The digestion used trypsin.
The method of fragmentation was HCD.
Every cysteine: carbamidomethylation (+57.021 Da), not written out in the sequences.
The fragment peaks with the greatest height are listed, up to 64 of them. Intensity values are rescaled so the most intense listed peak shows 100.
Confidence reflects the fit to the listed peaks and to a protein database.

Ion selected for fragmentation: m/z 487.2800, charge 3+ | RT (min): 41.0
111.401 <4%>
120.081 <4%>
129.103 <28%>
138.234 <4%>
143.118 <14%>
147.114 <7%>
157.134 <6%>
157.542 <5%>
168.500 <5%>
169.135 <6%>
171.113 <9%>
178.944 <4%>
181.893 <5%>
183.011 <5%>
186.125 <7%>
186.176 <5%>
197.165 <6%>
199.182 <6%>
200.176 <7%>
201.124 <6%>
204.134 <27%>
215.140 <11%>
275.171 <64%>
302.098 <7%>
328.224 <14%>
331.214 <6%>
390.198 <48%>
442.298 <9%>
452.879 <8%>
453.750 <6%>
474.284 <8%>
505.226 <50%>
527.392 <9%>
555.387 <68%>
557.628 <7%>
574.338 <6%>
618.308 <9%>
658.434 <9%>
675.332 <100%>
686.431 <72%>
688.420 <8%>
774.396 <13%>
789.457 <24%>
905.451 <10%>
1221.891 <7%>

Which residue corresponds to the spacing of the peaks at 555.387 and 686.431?
For a gap of 131.044, the match is methionine (M), with residue mass 131.040.

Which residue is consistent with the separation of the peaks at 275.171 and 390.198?
The spacing comes out at 115.027. That corresponds to asparagine (N) with deamidation, residue mass 115.027.

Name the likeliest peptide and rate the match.
  KVTLLMVGLDN(deam)AGK, 99%

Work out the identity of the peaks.
129.103 y_1-H2O, 143.118 int. GL-CO, 147.114 y_1, 171.113 int. GL, 186.125 y_2-H2O, 200.176 a_2, 201.124 int. VT, 204.134 y_2, 215.140 int. TL, 275.171 y_3, 302.098 int. DN(deam)A, 328.224 int. TLL, 390.198 y_4, 442.298 b_4, 505.226 y_5, 527.392 a_5, 555.387 b_5, 618.308 y_6, 658.434 a_6, 675.332 y_7, 686.431 b_6, 774.396 y_8, 905.451 y_9

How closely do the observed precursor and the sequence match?
Against the calculated m/z of 487.2778, the error is +4.5 ppm.

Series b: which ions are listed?
b4, b5 and b6.